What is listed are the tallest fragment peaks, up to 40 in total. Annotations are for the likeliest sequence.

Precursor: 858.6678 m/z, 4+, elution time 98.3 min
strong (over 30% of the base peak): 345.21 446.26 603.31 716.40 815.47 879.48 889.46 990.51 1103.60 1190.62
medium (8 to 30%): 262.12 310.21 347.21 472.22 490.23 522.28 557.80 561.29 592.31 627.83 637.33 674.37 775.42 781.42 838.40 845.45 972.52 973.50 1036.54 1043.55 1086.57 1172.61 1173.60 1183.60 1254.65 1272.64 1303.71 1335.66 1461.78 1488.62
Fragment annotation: 845.45 (y6+), 1335.66 (y10+), 781.42 (y12++ +LL), 879.48 (y14++ +PV), 972.52 (y15++ +W), 1036.54 (y17++ +GA), 637.33 (b6+), 838.40 (b8+ +SN), 1488.62 (b14+)
Proposed peptide: TVHADLSNYDEDGAWPVLLDEFVEWQKVR
Conf.: highly likely
Not ruled out: n/a
Modifications: none
Formula: C156H227N39O49
Precursor mass error: -1.4 ppm
Backbone bonds with an ion: 8 of 28
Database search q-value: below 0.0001
Protein: DCN1-like protein 5 (DCUN1D5, Q9BTE7)
Residues: 206-234
Organism: Homo sapiens
Precursor neutral mass: 3430.642 Da
Residues whose order the peaks leave open: T1-L6, S7-N8, Y9-D12, G13-A14, P16-V17, D20-V23, E24-R29
Probably co-isolated: FGGIDILVNNASAISLTNTLDTPTK, 3+, precursor 859.12. Ions: 262.12 (b3+), 345.21 (y3+), 446.26 (y4+), 490.23 (b5+), 561.29 (y5+), 603.31 (b6+), 674.37 (y6+), 716.40 (b7+), 775.42 (y7+), 815.47 (b8+), 889.46 (y8+), 990.51 (y9+), 1043.55 (b10+), 1190.62 (y11+), 1303.71 (y12+), 1461.78 (y14+)

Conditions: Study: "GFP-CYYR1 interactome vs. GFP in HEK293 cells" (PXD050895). The sample comes from Homo sapiens. Conditions of this sample: strain: HEK293; material: cell lysate; extract: GFP-Trap affinity pull-down. Digested with trypsin. Fragmentation by HCD; spectra measured on Q Exactive HF-X.